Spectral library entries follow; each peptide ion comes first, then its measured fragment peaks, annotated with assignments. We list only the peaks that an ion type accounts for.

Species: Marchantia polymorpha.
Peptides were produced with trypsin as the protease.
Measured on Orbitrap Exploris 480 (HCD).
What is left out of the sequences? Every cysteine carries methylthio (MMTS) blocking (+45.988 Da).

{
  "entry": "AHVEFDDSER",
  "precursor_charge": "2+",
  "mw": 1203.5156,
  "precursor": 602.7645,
  "mass_to_charge": [120.08,158.09,175.12,181.11,201.12,209.10,209.14,217.08,229.12,237.13,287.13,290.16,304.16,308.17,348.17,366.18,374.17,391.19,437.21,489.19,506.22,558.24,567.24,621.25,751.29,768.31,879.35,897.36,978.41,979.40,996.42],
  "y": [0.01,0.02,0.15,0.25,0.02,1.00,0.10,0.01,0.02,0.07,0.01,0.03,0.01,0.21,0.02,0.01,0.01,0.19,0.03,0.01,0.17,0.01,0.14,0.06,0.01,0.21,0.08,0.54,0.02,0.02,0.79],
  "ann": ["immonium F","y1-NH3","y1","a2","internal VE-CO","b2","internal HV-CO","internal SE","internal VE","internal HV","y2-NH3","b3-H2O","y2","b3","internal HVE-H2O","internal HVE","y3-NH3","y3","b4","y4-NH3","y4","y9-H2O^2","y9^2","y5","y6-NH3","y6","y7-H2O","y7","y8-H2O","y8-NH3","y8"]
}
Confidence: 99%